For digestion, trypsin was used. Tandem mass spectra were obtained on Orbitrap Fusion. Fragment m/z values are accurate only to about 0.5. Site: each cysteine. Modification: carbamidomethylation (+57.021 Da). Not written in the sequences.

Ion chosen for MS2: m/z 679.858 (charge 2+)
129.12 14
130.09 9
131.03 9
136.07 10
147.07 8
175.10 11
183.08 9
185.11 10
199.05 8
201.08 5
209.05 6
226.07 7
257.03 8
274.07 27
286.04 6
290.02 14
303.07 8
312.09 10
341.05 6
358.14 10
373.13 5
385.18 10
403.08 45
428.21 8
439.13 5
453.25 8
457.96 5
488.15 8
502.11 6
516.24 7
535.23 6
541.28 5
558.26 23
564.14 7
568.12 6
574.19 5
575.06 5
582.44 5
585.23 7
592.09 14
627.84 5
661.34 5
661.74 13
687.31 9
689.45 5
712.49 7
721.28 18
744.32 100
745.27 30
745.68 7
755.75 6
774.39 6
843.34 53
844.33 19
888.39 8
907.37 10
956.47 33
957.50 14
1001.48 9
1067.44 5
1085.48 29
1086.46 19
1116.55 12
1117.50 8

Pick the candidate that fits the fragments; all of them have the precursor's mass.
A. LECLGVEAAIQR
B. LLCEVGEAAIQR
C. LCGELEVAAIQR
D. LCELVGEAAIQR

D

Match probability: 99%
Fragment annotation: 175.10 = y1, 257.03 = b2-NH3, 274.07 = b2, 286.04 = y2-NH3, 303.07 = y2, 385.18 = b3-H2O, 403.08 = b3, 488.15 = a4, 516.24 = b4, 541.28 = y5-NH3, 558.26 = y5, 687.31 = y6, 744.32 = y7, 745.27 = y7 isotope, 843.34 = y8, 844.33 = y8 isotope, 956.47 = y9, 957.50 = y9 isotope, 1067.44 = y10-H2O, 1085.48 = y10, 1086.46 = y10 isotope